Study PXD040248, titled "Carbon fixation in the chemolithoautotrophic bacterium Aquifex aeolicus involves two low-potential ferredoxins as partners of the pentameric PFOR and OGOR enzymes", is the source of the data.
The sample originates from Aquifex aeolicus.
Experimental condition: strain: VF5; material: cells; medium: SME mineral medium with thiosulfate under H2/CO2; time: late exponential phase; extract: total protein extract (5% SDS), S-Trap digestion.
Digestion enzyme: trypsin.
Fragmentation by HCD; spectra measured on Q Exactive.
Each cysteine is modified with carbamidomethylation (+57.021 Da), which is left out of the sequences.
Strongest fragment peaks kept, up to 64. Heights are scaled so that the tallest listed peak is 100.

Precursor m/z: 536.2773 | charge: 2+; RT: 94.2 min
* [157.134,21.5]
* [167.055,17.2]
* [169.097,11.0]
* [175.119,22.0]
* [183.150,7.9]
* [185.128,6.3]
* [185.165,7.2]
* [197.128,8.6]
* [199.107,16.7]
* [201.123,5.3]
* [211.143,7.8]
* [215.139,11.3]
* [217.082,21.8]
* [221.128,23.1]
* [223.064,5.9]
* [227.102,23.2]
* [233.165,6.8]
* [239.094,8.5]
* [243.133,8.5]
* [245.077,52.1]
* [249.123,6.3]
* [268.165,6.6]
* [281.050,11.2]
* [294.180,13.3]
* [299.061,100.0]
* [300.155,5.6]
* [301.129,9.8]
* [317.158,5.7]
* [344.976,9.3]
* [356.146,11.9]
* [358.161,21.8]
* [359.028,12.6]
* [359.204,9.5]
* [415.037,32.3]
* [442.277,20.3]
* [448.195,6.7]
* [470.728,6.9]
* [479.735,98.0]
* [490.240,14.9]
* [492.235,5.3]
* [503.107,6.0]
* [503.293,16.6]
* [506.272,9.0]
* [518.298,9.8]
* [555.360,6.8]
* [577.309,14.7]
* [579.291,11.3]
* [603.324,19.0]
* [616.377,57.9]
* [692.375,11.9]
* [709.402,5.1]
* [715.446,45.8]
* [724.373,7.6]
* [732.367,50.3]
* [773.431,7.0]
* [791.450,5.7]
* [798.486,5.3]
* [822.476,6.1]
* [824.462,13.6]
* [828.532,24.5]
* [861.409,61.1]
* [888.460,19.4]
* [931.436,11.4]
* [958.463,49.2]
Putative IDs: {"IPEELWER": "very strong, 99%"}
PTMs: none | Calculated mass: 1070.5397 Da | Error: +0.4 ppm | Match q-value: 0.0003 | From protein: Probable inorganic carbon transporter subunit DabA (dabA, O67026) | Protein's organism: Aquifex aeolicus | Observed mass: 1070.540 Da | Specificity: one end was not made by the enzyme
Fragment matches: 175.119 -> y1 | 490.240 -> y3 | 603.324 -> y4 | 732.367 -> y5 | 861.409 -> y6 | 958.463 -> y7 | 479.735 -> y7^2+ | 211.143 -> b2 | 470.728 -> y7-H2O^2+ | 183.150 -> a2 | 356.146 -> internal PEE